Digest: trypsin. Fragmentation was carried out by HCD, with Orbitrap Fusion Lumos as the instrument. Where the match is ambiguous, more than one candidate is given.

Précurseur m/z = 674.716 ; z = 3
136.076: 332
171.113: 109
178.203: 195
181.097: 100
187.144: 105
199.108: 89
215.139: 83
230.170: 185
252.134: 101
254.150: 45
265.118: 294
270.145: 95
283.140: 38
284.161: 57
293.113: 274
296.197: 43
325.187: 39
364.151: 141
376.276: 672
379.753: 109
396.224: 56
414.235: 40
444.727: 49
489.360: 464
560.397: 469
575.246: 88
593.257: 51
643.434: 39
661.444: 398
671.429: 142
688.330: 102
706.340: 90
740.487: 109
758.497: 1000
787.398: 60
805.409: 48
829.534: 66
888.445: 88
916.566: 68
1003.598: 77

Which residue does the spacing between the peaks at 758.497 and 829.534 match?
Difference 71.037, in line with alanine (A) (residue mass 71.037).

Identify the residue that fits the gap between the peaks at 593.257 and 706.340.
Spacing 113.083 -> leucine or isoleucine (L/I), residue mass 113.084.

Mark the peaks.
376.276 y1 +K[TMT6plex]; 489.360 y2 +I; 560.397 y3 +A; 661.444 y4 +T; 758.497 y5 +P; 379.753 y5^2; 829.534 y6 +A; 916.566 y7 +S; 1003.598 y8 +S; 293.113 b2 +YE; 364.151 b3 +A; 593.257 b6 +AGT; 706.340 b7 +L; 805.409 b8 +V; 643.434 y4-H2O; 740.487 y5-H2O; 575.246 b6-H2O; 688.330 b7-H2O; 787.398 b8-H2O; 888.445 b9-H2O; 265.118 a2; 171.113 int(PT-CO); 181.097 int(PT-H2O); 187.144 int(TL-CO); 199.108 int(PT); 215.139 int(TL); 252.134 int(APT-H2O); 270.145 int(APT); 136.076 imm(Y); 230.170 intact tag

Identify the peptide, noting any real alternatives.
YEAAGTLVTLSSAPTAIK[TMT6plex]
Estimated probability: 0.99

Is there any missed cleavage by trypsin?
Zero.

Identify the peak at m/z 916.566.
m/z 916.566 is y7: the last 7 residues (SAPTAIK), charge 1+.

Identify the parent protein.
Coatomer subunit beta (Copb1, Q9JIF7), residues 262 to 279.